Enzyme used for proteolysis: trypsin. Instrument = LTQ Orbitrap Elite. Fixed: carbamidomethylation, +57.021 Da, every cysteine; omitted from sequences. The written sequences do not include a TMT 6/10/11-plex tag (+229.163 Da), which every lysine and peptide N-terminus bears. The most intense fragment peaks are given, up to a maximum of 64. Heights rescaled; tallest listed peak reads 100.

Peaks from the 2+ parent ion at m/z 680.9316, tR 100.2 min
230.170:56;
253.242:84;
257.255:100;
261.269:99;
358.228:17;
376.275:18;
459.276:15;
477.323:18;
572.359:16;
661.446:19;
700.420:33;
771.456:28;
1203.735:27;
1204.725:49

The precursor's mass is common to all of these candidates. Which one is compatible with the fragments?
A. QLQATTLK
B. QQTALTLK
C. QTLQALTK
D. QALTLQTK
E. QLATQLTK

Answer: C (QTLQALTK). Matches among the b and y ions: 3 for A, 3 for B, 8 for C, 3 for D and 4 for E.

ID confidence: near certain
Identified fragments:
- y1, 376.275
- y2, 477.323
- y4, 661.446
- b1, 358.228
- b2, 459.276
- b3, 572.359
- b4, 700.420
- b5, 771.456
- tag ion, 230.170